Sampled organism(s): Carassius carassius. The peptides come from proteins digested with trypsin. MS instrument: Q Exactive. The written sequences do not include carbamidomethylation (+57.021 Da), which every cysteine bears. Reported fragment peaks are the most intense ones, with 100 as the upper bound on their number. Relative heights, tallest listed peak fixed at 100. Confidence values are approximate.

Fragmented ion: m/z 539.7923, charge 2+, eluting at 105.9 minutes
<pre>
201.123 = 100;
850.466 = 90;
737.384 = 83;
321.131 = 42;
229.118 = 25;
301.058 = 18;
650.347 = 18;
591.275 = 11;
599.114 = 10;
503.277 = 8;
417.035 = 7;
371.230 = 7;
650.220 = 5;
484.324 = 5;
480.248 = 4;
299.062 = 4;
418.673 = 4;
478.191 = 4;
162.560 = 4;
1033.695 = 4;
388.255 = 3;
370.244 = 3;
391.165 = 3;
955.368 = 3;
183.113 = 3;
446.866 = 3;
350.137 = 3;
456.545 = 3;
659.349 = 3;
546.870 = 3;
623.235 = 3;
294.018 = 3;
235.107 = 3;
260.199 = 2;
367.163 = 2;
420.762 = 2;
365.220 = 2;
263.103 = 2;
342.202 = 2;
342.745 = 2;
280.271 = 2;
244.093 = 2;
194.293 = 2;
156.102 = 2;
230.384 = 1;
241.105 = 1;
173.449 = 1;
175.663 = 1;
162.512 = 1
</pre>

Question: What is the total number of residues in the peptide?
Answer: A total of 9 residues.

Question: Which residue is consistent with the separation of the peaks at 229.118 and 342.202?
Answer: The gap is 113.084, which matches leucine or isoleucine (L/I), residue mass 113.084.

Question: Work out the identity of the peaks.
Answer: 201.123: a2, 229.118: b2, 235.107: int(SF), 244.093: int(DQ), 260.199: y2, 263.103: int(FD), 342.202: b3, 350.137: int(SFD), 370.244: y3-18, 371.230: y3-17, 388.255: y3, 478.191: int(SFDQ), 503.277: y4, 650.347: y5, 737.384: y6, 850.466: y7

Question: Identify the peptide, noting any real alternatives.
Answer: DILSFDQIK
Certainty: very strong, 99%